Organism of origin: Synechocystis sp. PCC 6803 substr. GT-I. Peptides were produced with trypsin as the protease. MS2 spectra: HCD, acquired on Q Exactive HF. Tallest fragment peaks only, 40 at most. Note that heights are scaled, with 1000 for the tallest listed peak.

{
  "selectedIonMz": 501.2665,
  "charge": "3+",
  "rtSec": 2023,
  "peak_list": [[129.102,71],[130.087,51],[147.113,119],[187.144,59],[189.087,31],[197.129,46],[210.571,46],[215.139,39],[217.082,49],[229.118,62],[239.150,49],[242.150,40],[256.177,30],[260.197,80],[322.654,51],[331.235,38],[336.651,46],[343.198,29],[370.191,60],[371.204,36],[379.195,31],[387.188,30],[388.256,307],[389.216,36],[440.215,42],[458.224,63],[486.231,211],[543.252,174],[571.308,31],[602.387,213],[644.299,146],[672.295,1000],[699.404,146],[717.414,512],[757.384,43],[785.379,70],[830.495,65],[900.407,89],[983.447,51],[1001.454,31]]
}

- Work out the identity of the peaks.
  y1: 147.113
y2: 260.197
y3: 331.235
y4: 388.256
y6: 602.387
y7: 717.414
y8: 830.495
b2: 256.177
b3: 371.204
b4: 486.231
b5: 543.252
b6: 672.295
b6^2: 336.651
b7: 785.379
b8: 900.407
b9: 1001.454
y1-H2O: 129.102
y1-NH3: 130.087
y7-H2O: 699.404
b2-NH3: 239.150
b9-H2O: 983.447
a6: 644.299
a7: 757.384
internal TI-CO: 187.144
internal DT-CO: 189.087
internal TI-H2O: 197.129
internal TI: 215.139
internal DT: 217.082
internal ID: 229.118
internal IGA: 242.150
internal TIGA: 343.198
internal DTIG: 387.188

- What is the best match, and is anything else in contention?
  1. VRDN(deam)GEIDTIGAIK (0.99)

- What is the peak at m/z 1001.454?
  The identity of the m/z 1001.454 peak is b9: the first 9 residues (VRDNGEIDT), charge 1+.

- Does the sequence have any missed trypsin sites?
  n = 1; after R2.

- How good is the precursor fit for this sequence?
  We calculate m/z 501.2667, so the error is -0.5 ppm.